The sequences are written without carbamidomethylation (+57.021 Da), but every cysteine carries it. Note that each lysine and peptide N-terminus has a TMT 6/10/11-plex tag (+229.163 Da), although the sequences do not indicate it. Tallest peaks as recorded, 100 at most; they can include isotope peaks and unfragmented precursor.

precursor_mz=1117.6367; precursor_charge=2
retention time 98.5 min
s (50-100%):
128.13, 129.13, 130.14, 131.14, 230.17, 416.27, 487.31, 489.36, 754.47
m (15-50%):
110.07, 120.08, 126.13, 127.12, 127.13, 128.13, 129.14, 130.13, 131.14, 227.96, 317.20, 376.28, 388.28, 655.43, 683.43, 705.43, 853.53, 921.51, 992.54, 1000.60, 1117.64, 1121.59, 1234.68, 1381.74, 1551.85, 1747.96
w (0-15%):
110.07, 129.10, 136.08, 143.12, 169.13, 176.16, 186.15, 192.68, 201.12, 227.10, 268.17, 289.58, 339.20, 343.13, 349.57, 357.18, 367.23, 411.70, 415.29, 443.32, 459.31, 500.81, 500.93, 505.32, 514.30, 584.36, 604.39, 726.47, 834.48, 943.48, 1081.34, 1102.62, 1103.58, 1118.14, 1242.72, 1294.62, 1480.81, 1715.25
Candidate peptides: {"SVAPVAVFIEASETDLK": "99%"}
Modifications: only the fixed ones
Chemical formula: C96[13C]8H170N20[15N]2O31
Bond coverage: 16 of 16
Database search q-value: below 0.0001
Source protein: Eukaryotic translation initiation factor 4G1, isoform B (eIF4G1, A8DZ29)
Species: Drosophila melanogaster
Precursor neutral mass: 2233.259 Da
Order not fixed by the main ion series: none
Peak assignments: 376.28 [y1], 489.36 [y2], 604.39 [y3], 705.43 [y4], 834.48 [y5], 921.51 [y6], 992.54 [y7], 1121.59 [y8], 1234.68 [y9], 1381.74 [y10], 1480.81 [y11], 1551.85 [y12], 1747.96 [y14], 317.20 [b1], 416.27 [b2], 487.31 [b3], 584.36 [b4], 683.43 [b5], 754.47 [b6], 853.53 [b7], 1000.60 [b8], 1242.72 [b10], 1103.58 [y8-H2O], 388.28 [a2], 459.31 [a3], 655.43 [a5], 726.47 [a6], 1117.64 [parent++], 268.17 [internal VAP], 339.20 [internal APVA], 367.23 [internal VAPV], 514.30 [internal PVAVF], 120.08 [Imm-F], 230.17 [tag ion], 126.13 [reporter], 127.12 [reporter], 127.13 [reporter], 128.13 [reporter], 128.13 [reporter], 129.13 [reporter], 129.14 [reporter], 130.13 [reporter], 130.14 [reporter], 131.14 [reporter], 131.14 [reporter], 1118.14 [parent++ isotope]

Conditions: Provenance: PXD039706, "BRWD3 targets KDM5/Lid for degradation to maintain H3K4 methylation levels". The sample originates from Drosophila melanogaster. Sample conditions: material: embryos; time: 18-24 h after egg laying; extract: anti-HA immunoprecipitation; mixed conditions: BRWD3-HA IP and Oregon-R control IP, 3 replicates each. Protein cleavage by trypsin. Fragmentation by HCD; spectra measured on Orbitrap Fusion.